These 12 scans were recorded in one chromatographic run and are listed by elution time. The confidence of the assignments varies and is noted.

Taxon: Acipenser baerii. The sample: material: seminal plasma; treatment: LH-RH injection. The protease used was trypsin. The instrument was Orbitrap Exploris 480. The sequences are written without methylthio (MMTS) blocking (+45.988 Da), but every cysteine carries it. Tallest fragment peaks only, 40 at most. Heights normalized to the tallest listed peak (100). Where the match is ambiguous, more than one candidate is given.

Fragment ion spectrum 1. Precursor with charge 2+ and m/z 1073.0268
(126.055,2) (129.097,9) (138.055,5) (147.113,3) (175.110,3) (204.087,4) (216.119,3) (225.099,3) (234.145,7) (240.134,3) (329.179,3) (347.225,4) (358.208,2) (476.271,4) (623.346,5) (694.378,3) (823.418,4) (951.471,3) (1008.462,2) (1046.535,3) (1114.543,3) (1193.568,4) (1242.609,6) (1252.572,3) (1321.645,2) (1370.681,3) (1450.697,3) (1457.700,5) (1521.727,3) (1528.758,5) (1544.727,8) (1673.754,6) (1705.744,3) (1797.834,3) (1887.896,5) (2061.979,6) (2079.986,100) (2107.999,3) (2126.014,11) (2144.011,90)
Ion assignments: y1 = 147.11 | y2 = 234.15 | b2-NH3 = 240.13 | y3 = 347.23 | b3 = 358.21 | y4 = 476.27 | y5 = 623.35 | y6 = 694.38 | y7 = 823.42 | y8 = 951.47 | y18 2+ = 1008.46 | y9 = 1114.54 | b11 = 1193.57 | y11 = 1242.61 | b12 = 1321.65 | y12 = 1370.68 | b13 = 1450.70 | y13 = 1457.70 | b14 = 1521.73 | y14 = 1544.73 | y15 = 1673.75 | b16 = 1797.83 | y17 = 1887.90
Best candidate: KQTIESSQGAYQEAFEISK picked at isotope +1 (near certain, 99%)
Formula: C93H146N24O34 | Cleavages seen: 17 of 18

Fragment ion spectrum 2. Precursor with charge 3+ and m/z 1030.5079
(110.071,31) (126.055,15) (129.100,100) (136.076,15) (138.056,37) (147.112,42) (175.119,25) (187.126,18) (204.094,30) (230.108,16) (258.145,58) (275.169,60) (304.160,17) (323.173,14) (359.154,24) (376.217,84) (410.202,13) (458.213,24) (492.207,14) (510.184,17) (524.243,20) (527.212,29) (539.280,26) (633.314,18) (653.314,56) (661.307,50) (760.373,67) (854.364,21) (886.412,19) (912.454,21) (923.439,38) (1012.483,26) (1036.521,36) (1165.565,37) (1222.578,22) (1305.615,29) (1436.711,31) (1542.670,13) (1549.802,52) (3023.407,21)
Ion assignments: immonium H = 110.07 | y1-H2O = 129.10 | immonium Y = 136.08 | y1 = 147.11 | y2-NH3 = 258.15 | y2 = 275.17 | y3 = 376.22 | b5 = 524.24 | b12-H2O 2+ = 653.31 | b6 = 661.31 | b7 = 760.37 | b8 = 923.44 | b9 = 1036.52 | b10 = 1165.57 | b11 = 1222.58 | b12-H2O = 1305.62 | b13 = 1436.71 | b14 = 1549.80
Best candidate: ALSDHHVYLEGTLLKPNM(ox)VTAGQACTQK picked at isotope +2 (likely, 75%) or ALSDHHVYLEGTLLKPN(deam)M(ox)VTAGQACTQK picked at isotope +1 (long shot, 10%)
Either deamidation, or the instrument picked a heavier isotope.

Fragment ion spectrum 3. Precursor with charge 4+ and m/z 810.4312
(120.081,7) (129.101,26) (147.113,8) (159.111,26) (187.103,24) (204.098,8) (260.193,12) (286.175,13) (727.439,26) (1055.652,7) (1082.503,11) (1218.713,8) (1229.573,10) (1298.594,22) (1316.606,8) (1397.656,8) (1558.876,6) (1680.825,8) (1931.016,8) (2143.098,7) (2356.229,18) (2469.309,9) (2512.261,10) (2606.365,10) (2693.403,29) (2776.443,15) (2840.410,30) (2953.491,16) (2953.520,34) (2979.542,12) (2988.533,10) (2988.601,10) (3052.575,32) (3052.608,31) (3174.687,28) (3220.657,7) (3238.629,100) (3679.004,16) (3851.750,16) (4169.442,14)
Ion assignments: -
Best candidate: none found

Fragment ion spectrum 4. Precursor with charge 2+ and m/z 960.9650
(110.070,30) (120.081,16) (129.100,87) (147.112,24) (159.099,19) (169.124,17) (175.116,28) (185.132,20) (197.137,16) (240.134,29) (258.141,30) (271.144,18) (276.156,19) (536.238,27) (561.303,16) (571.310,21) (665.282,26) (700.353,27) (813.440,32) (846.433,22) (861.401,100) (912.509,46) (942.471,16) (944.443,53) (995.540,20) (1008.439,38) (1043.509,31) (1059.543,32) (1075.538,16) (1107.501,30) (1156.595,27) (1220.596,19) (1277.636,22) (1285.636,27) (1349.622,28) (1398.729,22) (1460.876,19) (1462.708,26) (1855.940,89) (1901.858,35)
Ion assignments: y1 = 175.12 | b2 = 185.13 | y5 = 561.30 | y8 = 846.43 | y10 = 1075.54 | y12 = 1277.64
Best candidate: LAGTDGETTTQGLDGLSER (very likely, 85%)
Formula: C77H129N23O34 | Precursor mass error: +4.3 ppm | Cleavages seen: 6 of 18 | Termini: one end was not made by the enzyme

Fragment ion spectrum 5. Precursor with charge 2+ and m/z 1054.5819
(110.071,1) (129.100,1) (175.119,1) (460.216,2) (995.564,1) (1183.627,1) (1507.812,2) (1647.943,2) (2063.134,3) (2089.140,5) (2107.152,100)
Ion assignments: y1 = 175.12 | b4 = 460.22 | y9 = 995.56 | b11 = 1183.63 | b14 = 1507.81 | y15 = 1647.94 | parent = 2107.15
Best candidate: SSERPVLLTEAPLNPLTNR picked at isotope +1 (very likely, 90%)
Formula: C91H155N27O30 | Cleavages seen: 5 of 18

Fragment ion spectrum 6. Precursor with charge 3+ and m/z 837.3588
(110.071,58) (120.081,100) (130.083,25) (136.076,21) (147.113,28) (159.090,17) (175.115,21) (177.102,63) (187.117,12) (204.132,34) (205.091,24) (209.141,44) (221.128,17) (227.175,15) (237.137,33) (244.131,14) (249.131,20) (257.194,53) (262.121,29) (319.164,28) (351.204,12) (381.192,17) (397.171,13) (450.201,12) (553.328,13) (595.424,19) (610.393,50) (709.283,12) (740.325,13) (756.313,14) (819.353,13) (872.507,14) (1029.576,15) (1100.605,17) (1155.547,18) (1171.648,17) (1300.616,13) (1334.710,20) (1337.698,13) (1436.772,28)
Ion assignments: immonium F = 120.08 | y1 = 147.11 | a2 = 177.10 | y2 = 204.13 | b3 = 262.12 | y3 = 319.16 | y4 = 450.20 | y14 2+ = 756.31
Best candidate: GFGFVTFENPDDAKDAM(ox)MAMN(deam)GK (toss-up, 40%) or GFGFVTFENPDDAKDAMM(ox)AMN(deam)GK (long shot, 30%)
The site of the modification is ambiguous.

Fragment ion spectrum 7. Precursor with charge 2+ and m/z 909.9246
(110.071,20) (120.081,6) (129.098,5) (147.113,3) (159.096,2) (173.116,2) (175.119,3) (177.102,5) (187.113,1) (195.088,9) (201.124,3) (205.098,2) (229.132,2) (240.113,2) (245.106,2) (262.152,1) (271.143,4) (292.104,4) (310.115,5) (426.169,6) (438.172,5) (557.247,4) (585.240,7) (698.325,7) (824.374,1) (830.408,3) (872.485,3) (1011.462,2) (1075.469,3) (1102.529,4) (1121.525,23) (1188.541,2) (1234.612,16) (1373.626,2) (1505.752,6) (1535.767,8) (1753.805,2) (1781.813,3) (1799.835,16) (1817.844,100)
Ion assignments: immonium H = 110.07 | immonium F = 120.08 | y1 = 175.12 | b2 = 195.09 | y2 = 262.15 | b3-H2O = 292.10 | b3 = 310.12 | b4 = 438.17 | a5 = 557.25 | b5 = 585.24 | b6 = 698.33 | b8-H2O = 824.37 | y6 = 830.41 | b10 = 1102.53 | y9 = 1121.53 | y10 = 1234.61
Best candidate: HGDQFLGSFLYEYSR (near certain, 99%)
Formula: C84H115N21O25 | Precursor mass error: -1.5 ppm | Cleavages seen: 9 of 14 | Termini: one end was not made by the enzyme

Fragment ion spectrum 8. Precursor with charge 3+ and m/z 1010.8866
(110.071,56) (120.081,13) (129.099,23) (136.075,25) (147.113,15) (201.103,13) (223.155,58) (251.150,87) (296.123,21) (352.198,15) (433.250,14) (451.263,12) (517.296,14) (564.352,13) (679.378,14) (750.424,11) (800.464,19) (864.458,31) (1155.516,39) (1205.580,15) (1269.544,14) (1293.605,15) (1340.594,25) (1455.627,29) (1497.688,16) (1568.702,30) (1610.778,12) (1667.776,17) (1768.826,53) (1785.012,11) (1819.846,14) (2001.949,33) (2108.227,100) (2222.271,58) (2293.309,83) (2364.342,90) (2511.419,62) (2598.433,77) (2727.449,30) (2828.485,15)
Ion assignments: immonium F = 120.08 | immonium Y = 136.08 | y7 = 800.46 | y16 = 1785.01 | y19 = 2108.23 | y20 = 2222.27 | y21 = 2293.31 | y22 = 2364.34 | y23 = 2511.42 | y24 = 2598.43
Best candidate: EATESFAANPILYRPVAVALDTKGPEIR picked at isotope +2 (very likely, 85%)
Formula: C136H218N36O42 | Cleavages seen: 8 of 27

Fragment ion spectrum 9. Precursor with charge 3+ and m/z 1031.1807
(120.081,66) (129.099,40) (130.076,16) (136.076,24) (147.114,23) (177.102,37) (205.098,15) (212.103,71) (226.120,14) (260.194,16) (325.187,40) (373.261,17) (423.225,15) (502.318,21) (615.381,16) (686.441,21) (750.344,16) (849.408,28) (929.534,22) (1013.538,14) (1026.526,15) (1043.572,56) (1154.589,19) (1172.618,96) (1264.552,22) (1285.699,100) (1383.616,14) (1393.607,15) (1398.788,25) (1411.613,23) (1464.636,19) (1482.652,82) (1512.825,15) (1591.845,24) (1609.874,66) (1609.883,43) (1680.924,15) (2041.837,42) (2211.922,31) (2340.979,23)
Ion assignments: immonium F = 120.08 | immonium Y = 136.08 | y1 = 147.11 | internal GF-CO = 177.10 | internal GF = 205.10 | internal PN = 212.10 | y2 = 260.19 | internal PNI = 325.19 | y4 = 502.32 | y6 = 686.44 | b7 = 750.34 | b8 = 849.41 | y8 = 929.53 | y9 = 1043.57 | y10-H2O = 1154.59 | y10 = 1172.62 | b13 = 1264.55 | y11 = 1285.70 | a14 = 1383.62 | b14-H2O = 1393.61 | y12 = 1398.79 | b14 = 1411.61 | b15-H2O = 1464.64 | b15 = 1482.65 | y13 = 1512.83 | y14-H2O = 1591.85 | y14 = 1609.88 | y15 = 1680.92
Best candidate: YGKDATNVGDEGGFAPNILENNEALELLK (very likely, 90%)
Formula: C135H211N35O48 | Precursor mass error: +1.8 ppm | Cleavages seen: 15 of 28

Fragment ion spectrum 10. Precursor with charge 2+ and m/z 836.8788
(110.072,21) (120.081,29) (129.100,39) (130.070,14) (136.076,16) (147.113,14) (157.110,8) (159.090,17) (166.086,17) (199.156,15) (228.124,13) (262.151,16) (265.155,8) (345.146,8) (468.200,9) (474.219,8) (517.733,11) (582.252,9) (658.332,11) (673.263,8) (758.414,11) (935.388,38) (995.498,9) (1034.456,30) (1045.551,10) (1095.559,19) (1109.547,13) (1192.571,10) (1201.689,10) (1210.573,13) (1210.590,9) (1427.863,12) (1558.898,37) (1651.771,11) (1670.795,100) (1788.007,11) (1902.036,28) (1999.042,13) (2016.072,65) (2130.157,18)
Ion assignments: immonium F = 120.08 | immonium Y = 136.08 | immonium W = 159.09 | y1 = 166.09 | y2 = 265.16 | b7 = 673.26 | b9 = 935.39 | b10 = 1034.46
Best candidate: WGDAGADYVVESTGVF (very likely, 90%)
Formula: C76H105N17O26 | Precursor mass error: +0.8 ppm | Cleavages seen: 5 of 15 | Termini: one end was not made by the enzyme

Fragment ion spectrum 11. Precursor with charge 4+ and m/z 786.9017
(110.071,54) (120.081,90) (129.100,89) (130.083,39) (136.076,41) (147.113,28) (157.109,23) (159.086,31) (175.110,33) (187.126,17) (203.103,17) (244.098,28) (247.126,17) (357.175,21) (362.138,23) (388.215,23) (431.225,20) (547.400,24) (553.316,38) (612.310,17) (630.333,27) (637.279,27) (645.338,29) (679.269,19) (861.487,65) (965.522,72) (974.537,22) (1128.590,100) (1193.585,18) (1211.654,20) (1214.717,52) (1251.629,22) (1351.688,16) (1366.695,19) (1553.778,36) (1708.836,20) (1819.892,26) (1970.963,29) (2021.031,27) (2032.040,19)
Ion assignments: immonium H = 110.07 | immonium F = 120.08 | y1-H2O = 157.11 | a2 = 175.11 | b2 = 203.10 | y5 = 645.34 | y10 = 1128.59 | b11 = 1193.59 | y12 = 1366.70 | y15 = 1708.84 | y16-NH3 = 1819.89 | y18 = 2021.03
Best candidate: TTFDAFPDKVAIQLNDTHPAMAIPELMR picked at isotope +2 (very likely, 85%)
Formula: C140H220N36O42S2 | Cleavages seen: 7 of 27

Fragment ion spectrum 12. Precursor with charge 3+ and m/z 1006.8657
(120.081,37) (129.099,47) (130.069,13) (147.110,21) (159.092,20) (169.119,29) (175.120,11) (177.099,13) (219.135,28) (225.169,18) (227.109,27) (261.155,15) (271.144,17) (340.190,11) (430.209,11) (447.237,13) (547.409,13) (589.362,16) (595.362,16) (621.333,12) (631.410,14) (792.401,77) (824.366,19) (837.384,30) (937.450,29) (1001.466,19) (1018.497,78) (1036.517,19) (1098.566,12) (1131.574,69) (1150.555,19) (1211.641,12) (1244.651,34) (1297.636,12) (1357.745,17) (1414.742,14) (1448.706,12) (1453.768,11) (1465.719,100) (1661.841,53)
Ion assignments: immonium F = 120.08 | y1 = 147.11 | y2 = 261.16 | internal PAFN = 430.21 | b6 = 621.33 | b8 = 792.40 | y9 = 824.37 | y10 = 937.45 | b10-NH3 = 1001.47 | b10 = 1018.50 | y11 = 1036.52 | b11 = 1131.57 | y12 = 1150.56 | b12 = 1244.65 | y13 = 1297.64 | b13 = 1357.75 | y15-NH3 = 1448.71 | y15 = 1465.72 | y17 = 1661.84
Best candidate: HIADLAGNPELILPVPAFNVIN(-nh3)GGSHAGNK (long shot, 30%) or HIADLAGNPELILPVPAFNVINGGSHAGN(-nh3)K (long shot, 5%)
The site of the modification is ambiguous.